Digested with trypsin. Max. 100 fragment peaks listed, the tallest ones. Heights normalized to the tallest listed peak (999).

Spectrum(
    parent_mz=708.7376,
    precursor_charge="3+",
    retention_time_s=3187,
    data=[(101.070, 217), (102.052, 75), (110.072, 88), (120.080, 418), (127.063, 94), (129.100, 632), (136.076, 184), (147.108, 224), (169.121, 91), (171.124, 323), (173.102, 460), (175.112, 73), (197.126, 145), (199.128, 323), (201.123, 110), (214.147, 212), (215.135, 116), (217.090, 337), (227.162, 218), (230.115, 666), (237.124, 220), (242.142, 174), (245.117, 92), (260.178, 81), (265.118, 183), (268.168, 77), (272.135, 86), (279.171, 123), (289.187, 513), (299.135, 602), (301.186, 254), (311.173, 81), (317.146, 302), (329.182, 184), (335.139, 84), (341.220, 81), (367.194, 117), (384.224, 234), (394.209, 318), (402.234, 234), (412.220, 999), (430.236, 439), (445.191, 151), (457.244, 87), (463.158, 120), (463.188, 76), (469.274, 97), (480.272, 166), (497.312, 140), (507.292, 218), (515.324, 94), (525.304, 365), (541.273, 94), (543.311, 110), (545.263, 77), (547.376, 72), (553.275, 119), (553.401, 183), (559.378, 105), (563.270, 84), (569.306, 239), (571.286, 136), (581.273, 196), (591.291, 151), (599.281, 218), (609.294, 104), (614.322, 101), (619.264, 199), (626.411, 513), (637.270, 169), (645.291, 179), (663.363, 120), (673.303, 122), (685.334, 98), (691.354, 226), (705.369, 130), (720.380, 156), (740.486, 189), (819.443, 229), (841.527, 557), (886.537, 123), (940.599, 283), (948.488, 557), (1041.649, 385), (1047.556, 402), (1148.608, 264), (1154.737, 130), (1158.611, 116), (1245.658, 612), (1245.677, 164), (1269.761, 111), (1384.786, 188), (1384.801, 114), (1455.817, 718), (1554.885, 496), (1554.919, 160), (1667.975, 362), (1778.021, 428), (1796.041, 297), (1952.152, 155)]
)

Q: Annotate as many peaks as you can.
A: 740.486 is y6; 841.527 is y7; 940.599 is y8; 1041.649 is y9; 1154.737 is y10; 1269.761 is y11; 1384.786 is y12; 1455.817 is y13; 1554.885 is y14; 1667.975 is y15; 1796.041 is y16; 1952.152 is y18; 230.115 is b3; 329.182 is b4; 457.244 is b5; 1778.021 is y16-H2O; 311.173 is b4-H2O; 341.220 is int. VQI; 412.220 is int. VTNP; 101.070 is immonium Q

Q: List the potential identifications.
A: TAGVQIVADDLTVTNPLRIK (prob. 0.99)

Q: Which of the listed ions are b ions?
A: b3, b4 and b5.